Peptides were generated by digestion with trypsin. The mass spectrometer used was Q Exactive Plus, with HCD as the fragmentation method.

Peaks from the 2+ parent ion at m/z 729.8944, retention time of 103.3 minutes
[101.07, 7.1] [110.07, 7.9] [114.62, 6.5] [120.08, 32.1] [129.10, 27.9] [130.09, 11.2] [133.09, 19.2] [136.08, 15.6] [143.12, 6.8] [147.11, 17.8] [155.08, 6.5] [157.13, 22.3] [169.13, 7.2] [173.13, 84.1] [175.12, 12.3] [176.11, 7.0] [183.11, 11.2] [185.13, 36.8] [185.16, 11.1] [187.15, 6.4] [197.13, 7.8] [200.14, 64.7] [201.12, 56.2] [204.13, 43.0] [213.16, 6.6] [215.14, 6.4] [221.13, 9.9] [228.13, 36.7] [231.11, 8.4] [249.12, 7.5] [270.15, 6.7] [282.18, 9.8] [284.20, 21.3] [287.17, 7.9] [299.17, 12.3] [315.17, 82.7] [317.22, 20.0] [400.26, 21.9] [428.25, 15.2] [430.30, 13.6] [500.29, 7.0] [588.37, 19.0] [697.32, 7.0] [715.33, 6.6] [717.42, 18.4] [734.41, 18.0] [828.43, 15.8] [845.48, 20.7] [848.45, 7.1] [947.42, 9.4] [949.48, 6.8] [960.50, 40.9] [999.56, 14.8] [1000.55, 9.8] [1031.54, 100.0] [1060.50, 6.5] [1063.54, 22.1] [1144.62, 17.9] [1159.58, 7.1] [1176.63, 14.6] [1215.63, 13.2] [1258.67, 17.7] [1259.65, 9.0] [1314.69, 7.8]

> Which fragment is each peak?
147.11 y1 | 204.13 y2 | 317.22 y3 | 430.30 y4 | 588.37 y6 | 717.42 y7 | 845.48 y8 | 960.50 y9 | 1031.54 y10 | 1144.62 y11 | 1258.67 y12 | 201.12 b2 | 315.17 b3 | 428.25 b4 | 129.10 y1-H2O | 130.09 y1-NH3 | 183.11 b2-H2O | 173.13 a2 | 287.17 a3 | 400.26 a4 | 157.13 internal IA-CO | 185.13 internal IA | 187.15 internal TL-CO | 197.13 internal TL-H2O | 200.14 internal LN-CO | 215.14 internal TL | 228.13 internal LN | 284.20 internal LLG | 299.17 internal NIA | 101.07 imm. Q

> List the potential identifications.
SLNIADQEGTLLGK (99%)

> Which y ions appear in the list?
y1, y2, y3, y4, y6, y7, y8, y9, y10, y11 and y12.